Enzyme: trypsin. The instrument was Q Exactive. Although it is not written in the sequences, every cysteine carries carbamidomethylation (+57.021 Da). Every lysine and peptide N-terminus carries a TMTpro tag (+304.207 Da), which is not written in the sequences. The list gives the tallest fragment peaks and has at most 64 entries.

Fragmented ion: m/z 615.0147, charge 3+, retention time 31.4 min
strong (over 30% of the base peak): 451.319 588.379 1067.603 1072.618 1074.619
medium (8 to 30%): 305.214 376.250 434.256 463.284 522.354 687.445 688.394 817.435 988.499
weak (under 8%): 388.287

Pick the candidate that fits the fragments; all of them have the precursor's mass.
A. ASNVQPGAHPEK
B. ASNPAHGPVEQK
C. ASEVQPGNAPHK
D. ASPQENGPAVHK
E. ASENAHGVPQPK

The answer is D. How many b and y ions does each candidate match? 3 for A, 3 for B, 4 for C, 8 for D and 3 for E.

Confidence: high
Matched peaks: {"intact tag": 305.214, "b1": 376.250, "y1": 451.319, "b2": 463.284, "y2": 588.379, "y3": 687.445, "b4": 688.394, "b5": 817.435, "b7": 988.499}